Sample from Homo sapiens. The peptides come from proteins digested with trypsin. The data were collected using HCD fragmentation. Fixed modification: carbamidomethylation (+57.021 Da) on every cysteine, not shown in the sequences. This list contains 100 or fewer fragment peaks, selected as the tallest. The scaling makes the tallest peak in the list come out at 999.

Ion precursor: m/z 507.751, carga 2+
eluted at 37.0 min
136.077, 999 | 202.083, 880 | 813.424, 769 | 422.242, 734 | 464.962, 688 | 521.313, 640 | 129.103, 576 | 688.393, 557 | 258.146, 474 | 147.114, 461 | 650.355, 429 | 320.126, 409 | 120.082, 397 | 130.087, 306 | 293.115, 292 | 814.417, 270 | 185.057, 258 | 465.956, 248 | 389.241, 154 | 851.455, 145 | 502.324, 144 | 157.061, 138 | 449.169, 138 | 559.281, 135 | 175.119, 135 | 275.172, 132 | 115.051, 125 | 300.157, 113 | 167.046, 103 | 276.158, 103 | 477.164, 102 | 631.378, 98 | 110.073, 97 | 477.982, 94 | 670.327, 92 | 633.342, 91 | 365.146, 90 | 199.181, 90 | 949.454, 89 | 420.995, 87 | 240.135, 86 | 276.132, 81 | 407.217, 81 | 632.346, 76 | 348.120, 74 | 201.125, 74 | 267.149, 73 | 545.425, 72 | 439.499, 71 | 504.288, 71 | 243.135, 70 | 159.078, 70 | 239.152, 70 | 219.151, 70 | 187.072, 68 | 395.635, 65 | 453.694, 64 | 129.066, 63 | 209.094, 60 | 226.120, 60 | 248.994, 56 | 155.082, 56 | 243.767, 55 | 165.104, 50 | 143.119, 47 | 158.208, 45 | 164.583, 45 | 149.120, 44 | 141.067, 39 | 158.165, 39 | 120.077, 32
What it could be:
#1 SNYQ[Deamidated]VFQK (firm)
Molecular formula: C46H67N11O15 | Calculated monoisotopic mass: 1013.4818 Da | Intensity explained: 56% | Cleavages seen: 6 of 7 | Protein match: Mediator of RNA polymerase II transcription subunit 27 (MED27, Q6P2C8) | Location: 234-241 | Order taken from the database: S1-N2
Interpreted peaks: y1 +K at 147.114, y2 +Q at 275.172, y3 +F at 422.242, y4 +V at 521.313, y5 +Q[Deamidated] at 650.355, y6 +Y at 813.424, y6^2 at 407.217, b2 +SN at 202.083, b3 +Y at 365.146, y1-18 at 129.103, y1-17 at 130.087, y2-17 at 258.146, y4-17 at 504.288, b2-17 at 185.057, b3-17 at 348.120, b4-17 at 477.164, internal YQ[Deamidated] at 293.115, imm(F) at 120.082, imm(Y) at 136.077